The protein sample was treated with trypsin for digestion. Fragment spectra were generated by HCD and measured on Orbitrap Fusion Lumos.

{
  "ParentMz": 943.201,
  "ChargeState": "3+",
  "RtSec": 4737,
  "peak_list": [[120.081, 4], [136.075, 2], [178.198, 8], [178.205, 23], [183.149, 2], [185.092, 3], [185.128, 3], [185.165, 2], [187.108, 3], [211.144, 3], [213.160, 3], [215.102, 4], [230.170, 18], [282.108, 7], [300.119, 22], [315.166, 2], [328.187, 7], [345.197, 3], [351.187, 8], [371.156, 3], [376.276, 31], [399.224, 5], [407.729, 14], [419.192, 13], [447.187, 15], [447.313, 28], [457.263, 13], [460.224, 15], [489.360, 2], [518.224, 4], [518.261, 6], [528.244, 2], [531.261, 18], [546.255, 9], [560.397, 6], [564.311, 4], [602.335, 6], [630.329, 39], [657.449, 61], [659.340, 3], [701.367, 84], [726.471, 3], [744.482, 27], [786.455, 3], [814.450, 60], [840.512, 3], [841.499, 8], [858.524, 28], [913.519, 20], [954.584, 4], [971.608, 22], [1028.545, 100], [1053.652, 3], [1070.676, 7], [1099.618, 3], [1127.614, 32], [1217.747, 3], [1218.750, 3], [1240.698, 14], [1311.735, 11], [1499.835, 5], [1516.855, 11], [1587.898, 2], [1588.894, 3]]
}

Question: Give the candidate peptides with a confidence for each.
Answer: [TMT6plex]-DDAVALVDVIAPSDFVLNSPIAK[TMT6plex] [very strong]

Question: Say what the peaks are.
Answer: y1 = 376.276 | y2 = 447.313 | y3 = 560.397 | y4 = 657.449 | y5 = 744.482 | y6 = 858.524 | y7 = 971.608 | y8 = 1070.676 | y9 = 1217.747 | y12 = 1516.855 | y13 = 1587.898 | b1 = 345.197 | b2 = 460.224 | b3 = 531.261 | b4 = 630.329 | b5 = 701.367 | b6 = 814.450 | b7 = 913.519 | b8 = 1028.545 | b9 = 1127.614 | b10 = 1240.698 | b11 = 1311.735 | y5-H2O = 726.471 | y6-H2O = 840.512 | y6-NH3 = 841.499 | y7-NH3 = 954.584 | y8-NH3 = 1053.652 | y12-NH3 = 1499.835 | a4 = 602.335 | a6 = 786.455 | a9 = 1099.618 | internal PI-CO = 183.149 | internal PS = 185.092 | internal AL = 185.128 | internal LV-CO = 185.165 | internal VD-CO = 187.108 | internal PI = 211.144 | internal LV = 213.160 | internal VD = 215.102 | internal PSD-H2O = 282.108 | internal PSD = 300.119 | internal LNS = 315.166 | internal LVD = 328.187 | internal APSD = 371.156 | internal ALVD = 399.224 | internal PSDF = 447.187 | internal PSDFV = 546.255 | internal PSDFVL = 659.340 | immonium F = 120.081 | cleaved tag = 230.170 | y9 13C = 1218.750 | y13 13C = 1588.894